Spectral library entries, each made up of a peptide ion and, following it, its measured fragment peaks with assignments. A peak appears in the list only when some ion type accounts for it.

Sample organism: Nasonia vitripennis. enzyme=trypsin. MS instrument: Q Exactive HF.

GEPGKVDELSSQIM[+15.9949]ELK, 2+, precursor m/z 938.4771
129.102[29] y1-18
147.112[5] y1
186.123[6] internal GK
260.196[12] y2
283.176[74] internal PGK
382.243[17] internal PGKV
389.236[6] y3
497.273[7] internal PGKVD
536.271[17] y4
568.304[18] b6
626.312[11] internal PGKVDE
683.334[6] b7
768.402[4] y13^2
813.439[44] y15-64^2
836.929[5] y15-17^2
845.438[100] y15^2
864.443[14] y7
887.481[4] y8-64
906.474[38] precursor-64^2
925.459[12] b9
929.448[4] precursor-18^2
951.481[25] y8
1000.560[5] y9-64
1064.560[13] y9
1193.594[12] y10
1244.627[14] y11-64
1308.642[36] y11
1407.691[28] y12
Assignment confidence: strong, 90%